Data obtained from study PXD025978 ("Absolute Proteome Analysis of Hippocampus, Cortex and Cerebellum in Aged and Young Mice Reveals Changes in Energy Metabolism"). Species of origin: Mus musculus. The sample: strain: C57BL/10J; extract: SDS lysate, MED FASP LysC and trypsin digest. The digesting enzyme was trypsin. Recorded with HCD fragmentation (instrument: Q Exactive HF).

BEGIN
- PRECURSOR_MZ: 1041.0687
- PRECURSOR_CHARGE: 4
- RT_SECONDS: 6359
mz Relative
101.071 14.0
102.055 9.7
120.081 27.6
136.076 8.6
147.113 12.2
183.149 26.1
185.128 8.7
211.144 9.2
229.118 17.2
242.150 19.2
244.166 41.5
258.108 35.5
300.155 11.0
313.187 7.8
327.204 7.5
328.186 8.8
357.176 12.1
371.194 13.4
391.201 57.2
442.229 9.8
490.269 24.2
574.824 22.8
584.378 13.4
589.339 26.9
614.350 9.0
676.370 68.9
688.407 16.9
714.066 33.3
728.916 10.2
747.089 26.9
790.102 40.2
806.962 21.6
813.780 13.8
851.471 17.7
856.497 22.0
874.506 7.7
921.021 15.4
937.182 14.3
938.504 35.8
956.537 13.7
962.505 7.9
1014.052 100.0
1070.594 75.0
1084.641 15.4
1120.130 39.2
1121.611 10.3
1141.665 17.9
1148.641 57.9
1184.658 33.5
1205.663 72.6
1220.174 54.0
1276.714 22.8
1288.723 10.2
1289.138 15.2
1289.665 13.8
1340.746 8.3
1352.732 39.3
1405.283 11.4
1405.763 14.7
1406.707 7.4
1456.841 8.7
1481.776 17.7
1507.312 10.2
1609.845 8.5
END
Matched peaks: b20++ = 1014.052, b21++ = 1070.594, y11+ = 1205.663, b20+++ = 676.370, y10+ = 1148.641, y3+ = 391.201, b24++ = 1220.174, y2+ = 244.166, b23+++ = 790.102, y12+ = 1352.732, b22++ = 1120.130, y8+ = 938.504, int QE = 258.108, b23++ = 1184.658, b21+++ = 714.066, imm(F) = 120.081, y5+ = 589.339, b22+++ = 747.089, int PI-CO = 183.149, y4+ = 490.269, y10++ = 574.824, b25++ = 1276.714, b17++ = 856.497, b16++ = 806.962, a3+ = 242.150, y11-CH4SO+ = 1141.665, y13+ = 1481.776, y7+ = 851.471, int ID = 229.118, y6+ = 688.407, b18++ = 921.021, y10-CH4SO+ = 1084.641, b27+++ = 937.182, imm(Q) = 101.071, b24+++ = 813.780, b19++ = 956.537, int LQE = 371.194, y1+ = 147.113, b4+ = 357.176, int VEA = 300.155, b14++ = 728.916, b29++ = 1507.312, int EALQ = 442.229, imm(E) = 102.055, int PI = 211.144, b18+++ = 614.350, int VVE = 328.186, int AL = 185.128, b14+ = 1456.841, imm(Y) = 136.076, y14+ = 1609.845, b26++ = 1340.746, int ALQ = 313.187, y8-CH4SO+ = 874.506, y3-CH4SO+ = 327.204
Ranked matches:
1. TPASPVVHIRGLIDGVVEADLVEALQEFGPISYVVVM[Oxidation]PK [99%]
Chemical formula: C190H306N46O56S
Precursor error: +5.4 ppm
Bond coverage: 24 of 38
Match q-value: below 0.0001
Precursor neutral mass: 4160.246 Da
Stretches of unproven order: T1-S4, P5-D14, G15-V16, P30-I31